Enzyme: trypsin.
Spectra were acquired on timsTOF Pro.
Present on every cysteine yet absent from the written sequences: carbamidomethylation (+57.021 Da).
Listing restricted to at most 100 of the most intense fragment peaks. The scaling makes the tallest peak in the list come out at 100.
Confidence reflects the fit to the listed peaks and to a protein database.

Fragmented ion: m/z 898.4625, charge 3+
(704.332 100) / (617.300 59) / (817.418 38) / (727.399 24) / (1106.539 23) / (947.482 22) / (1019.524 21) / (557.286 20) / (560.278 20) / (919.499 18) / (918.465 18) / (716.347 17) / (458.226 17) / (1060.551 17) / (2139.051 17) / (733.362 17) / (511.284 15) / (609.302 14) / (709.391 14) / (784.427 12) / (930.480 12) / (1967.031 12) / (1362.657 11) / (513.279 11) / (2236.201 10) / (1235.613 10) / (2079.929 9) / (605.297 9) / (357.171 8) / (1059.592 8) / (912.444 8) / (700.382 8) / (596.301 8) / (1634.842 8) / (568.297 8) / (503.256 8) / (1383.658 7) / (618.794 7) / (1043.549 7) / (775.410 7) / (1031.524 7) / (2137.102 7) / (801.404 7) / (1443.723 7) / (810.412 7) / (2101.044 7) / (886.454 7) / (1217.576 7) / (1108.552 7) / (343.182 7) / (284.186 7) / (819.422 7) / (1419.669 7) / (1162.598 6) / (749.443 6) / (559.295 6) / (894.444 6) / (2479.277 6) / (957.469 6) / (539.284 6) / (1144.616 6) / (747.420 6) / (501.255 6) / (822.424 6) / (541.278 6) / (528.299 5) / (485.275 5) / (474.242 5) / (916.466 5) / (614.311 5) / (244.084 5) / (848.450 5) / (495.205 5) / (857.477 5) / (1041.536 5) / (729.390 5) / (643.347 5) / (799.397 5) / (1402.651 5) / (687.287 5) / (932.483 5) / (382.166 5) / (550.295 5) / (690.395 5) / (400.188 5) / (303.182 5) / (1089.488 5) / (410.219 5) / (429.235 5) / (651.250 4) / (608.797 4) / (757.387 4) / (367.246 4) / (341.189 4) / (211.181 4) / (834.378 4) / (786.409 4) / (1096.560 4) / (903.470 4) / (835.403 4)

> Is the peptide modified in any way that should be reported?
No reportable modification.

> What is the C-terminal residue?
R, arginine.

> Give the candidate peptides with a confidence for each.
{"TIQDVGLGYITLGQQSTTLSGGEAQR": "99%"}

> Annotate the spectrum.
| m/z | ion |
|---|---|
| 303.18 | y2 |
| 458.23 | b4 |
| 501.26 | y10-H2O²⁺ |
| 503.26 | y4 |
| 539.28 | b5-H2O |
| 557.29 | b5 |
| 560.28 | y5 |
| 596.30 | b6-H2O |
| 608.80 | y12-H2O²⁺ |
| 609.30 | y12-NH3²⁺ |
| 614.31 | b6 |
| 617.30 | y6 |
| 704.33 | y7 |
| 709.39 | b7-H2O |
| 727.40 | b7 |
| 784.43 | b8 |
| 799.40 | y8-H2O |
| 817.42 | y8 |
| 918.47 | y9 |
| 947.48 | b9 |
| 1019.52 | y10 |
| 1031.52 | y20-H2O²⁺ |
| 1043.55 | b10-NH3 |
| 1060.55 | b10 |
| 1106.54 | y11 |
| 1217.58 | y12-NH3 |
| 1362.66 | y13 |
| 1402.65 | y14-NH3 |
| 1419.67 | y14 |
| 2137.10 | y21 |
| 2236.20 | y22 |
| 2479.28 | y24 |